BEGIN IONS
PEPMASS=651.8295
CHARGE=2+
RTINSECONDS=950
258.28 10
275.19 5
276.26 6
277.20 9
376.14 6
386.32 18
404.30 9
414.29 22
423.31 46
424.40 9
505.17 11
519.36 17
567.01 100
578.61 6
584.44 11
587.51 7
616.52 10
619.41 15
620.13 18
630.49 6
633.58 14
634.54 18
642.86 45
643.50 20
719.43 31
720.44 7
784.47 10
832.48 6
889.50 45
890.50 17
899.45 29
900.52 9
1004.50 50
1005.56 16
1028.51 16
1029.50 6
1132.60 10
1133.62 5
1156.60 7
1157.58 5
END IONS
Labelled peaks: y2 = 275.19 | y3 = 404.30 | y4 = 519.36 | y6 = 719.43 | y7 = 832.48 | y8 = 889.50 | y9 = 1004.50 | y10 = 1132.60 | y10^2 = 567.01 | y11^2 = 616.52 | b4 = 414.29 | b6 = 584.44 | b8 = 784.47 | b9 = 899.45 | b10 = 1028.51 | b11 = 1156.60 | y2-NH3 = 258.28 | a4 = 386.32 | p-H2O^2 = 642.86 | y6+i = 720.44 | y8+i = 890.50 | b9+i = 900.52 | y9+i = 1005.56 | b10+i = 1029.50 | y10+i = 1133.62 | b11+i = 1157.58
Potential peptides: {"AVKDGLAEDEQK": "high"}
Formula: C54H91N15O22
Matched intensity: 73%
Source protein: Ribosome-recycling factor (frr, Q8A5J0)
Protein positions: 144-155
Species: Bacteroides thetaiotaomicron
Measured neutral mass: 1301.644 Da
Order taken from the database: A7-E8

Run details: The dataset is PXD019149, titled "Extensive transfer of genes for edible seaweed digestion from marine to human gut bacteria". The material is from Bacteroides thetaiotaomicron. Conditions of this sample: strain: 3731. Peptides were generated by digestion with trypsin. MS2 spectra: CID, acquired on LTQ Orbitrap Classic. Low-resolution MS/MS; allow 0.5 m/z on fragment masses.